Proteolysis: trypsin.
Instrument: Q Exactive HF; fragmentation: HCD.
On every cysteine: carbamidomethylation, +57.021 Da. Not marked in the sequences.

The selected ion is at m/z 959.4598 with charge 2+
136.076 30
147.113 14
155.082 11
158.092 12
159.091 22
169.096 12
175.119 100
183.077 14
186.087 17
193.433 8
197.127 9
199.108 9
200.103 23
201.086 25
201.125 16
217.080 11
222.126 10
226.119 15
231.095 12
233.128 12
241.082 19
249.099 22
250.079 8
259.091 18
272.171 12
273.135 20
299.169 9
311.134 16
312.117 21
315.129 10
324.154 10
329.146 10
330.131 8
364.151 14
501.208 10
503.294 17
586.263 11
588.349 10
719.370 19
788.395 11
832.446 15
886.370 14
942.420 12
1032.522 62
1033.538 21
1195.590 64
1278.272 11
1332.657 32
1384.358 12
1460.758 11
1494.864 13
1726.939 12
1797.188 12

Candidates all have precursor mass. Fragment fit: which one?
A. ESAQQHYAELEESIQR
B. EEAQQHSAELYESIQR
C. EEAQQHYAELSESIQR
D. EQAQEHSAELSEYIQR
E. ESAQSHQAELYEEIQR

C

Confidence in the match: 99%
Interpreted peaks: {"y1": 175.119, "y4": 503.294, "y6": 719.370, "y7": 832.446, "y9": 1032.522, "y10": 1195.590, "y11": 1332.657, "b2": 259.091, "b3": 330.131, "b7": 886.370, "y1-NH3": 158.092, "b2-H2O": 241.082, "b3-H2O": 312.117, "a2": 231.095, "internal-EA-H2O": 183.077, "internal-AQ": 200.103, "internal-EA": 201.086, "internal-LS": 201.125, "internal-SE": 217.080, "internal-EAQ-H2O": 311.134, "internal-EAQ": 329.146, "internal-YAE": 364.151, "internal-HYAE": 501.208, "imm Y": 136.076}